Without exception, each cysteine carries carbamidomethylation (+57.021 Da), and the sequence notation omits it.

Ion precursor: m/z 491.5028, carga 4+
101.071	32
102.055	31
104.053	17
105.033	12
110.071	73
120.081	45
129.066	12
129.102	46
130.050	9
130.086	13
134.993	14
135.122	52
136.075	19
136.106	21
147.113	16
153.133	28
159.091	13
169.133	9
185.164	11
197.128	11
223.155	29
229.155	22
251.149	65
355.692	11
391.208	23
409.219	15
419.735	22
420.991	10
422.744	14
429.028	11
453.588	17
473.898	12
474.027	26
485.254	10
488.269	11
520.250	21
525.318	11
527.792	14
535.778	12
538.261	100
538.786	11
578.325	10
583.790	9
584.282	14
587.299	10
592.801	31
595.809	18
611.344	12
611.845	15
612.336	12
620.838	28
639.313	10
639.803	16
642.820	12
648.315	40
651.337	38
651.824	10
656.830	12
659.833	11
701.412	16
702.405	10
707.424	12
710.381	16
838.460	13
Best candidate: HLGTEIQNTMHNIRGNK
ID confidence: confident, 99%
Modified residues: none
Molecular formula: C81H135N29O26S
Error: -1.7 ppm
Species: Homo sapiens
Observed mass: 1961.982 Da
Explained peaks: {"147.11": "y1", "701.41": "y6", "838.46": "y7", "419.74": "y7^2+", "485.25": "y8^2+", "535.78": "y9^2+", "592.80": "y10^2+", "656.83": "y11^2+", "251.15": "b2", "409.22": "b4", "538.26": "b5", "651.34": "b6", "129.10": "y1-H2O", "130.09": "y1-NH3", "583.79": "y10-H2O^2+", "584.28": "y10-NH3^2+", "648.32": "y11-NH3^2+", "391.21": "b4-H2O", "520.25": "b5-H2O", "223.16": "a2", "101.07": "imm(Q)", "102.06": "imm(E)", "104.05": "imm(M)", "110.07": "imm(H)"}

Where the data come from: In terms of species, the sample is from Homo sapiens. The protein sample was treated with trypsin for digestion. The technique used to fragment the peptides was HCD.